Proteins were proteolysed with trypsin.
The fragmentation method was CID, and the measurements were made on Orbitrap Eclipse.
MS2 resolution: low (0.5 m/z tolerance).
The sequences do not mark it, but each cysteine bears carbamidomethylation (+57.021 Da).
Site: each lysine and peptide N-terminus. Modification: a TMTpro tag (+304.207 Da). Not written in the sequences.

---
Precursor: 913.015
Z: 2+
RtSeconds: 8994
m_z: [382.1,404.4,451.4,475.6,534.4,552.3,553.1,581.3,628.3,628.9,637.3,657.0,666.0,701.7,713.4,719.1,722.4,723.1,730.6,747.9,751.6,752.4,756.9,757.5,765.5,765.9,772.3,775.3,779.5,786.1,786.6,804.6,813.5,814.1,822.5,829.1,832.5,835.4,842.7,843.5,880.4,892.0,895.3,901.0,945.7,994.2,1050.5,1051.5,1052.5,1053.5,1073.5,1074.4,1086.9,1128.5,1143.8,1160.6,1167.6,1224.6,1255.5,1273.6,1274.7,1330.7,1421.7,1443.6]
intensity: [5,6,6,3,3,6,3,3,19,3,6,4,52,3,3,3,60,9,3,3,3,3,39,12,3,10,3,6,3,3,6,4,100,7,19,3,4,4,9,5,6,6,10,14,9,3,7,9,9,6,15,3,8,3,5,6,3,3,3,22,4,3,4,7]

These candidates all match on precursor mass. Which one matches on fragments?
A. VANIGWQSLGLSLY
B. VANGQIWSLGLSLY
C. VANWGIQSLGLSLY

C
Totals of matched b and y ions: 13 for A, 12 for B and 16 for C.

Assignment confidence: 99%
Annotated peaks: 382.1 y3 | 552.3 y5 | 752.4 y7 | 880.4 y8 | 1050.5 y10 | 1421.7 y13 | 775.3 b4 | 832.5 b5 | 1073.5 b7 | 1160.6 b8 | 1273.6 b9 | 1330.7 b10 | 1443.6 b11 | 757.5 b4-H2O | 1074.4 b7 isotope | 1274.7 b9 isotope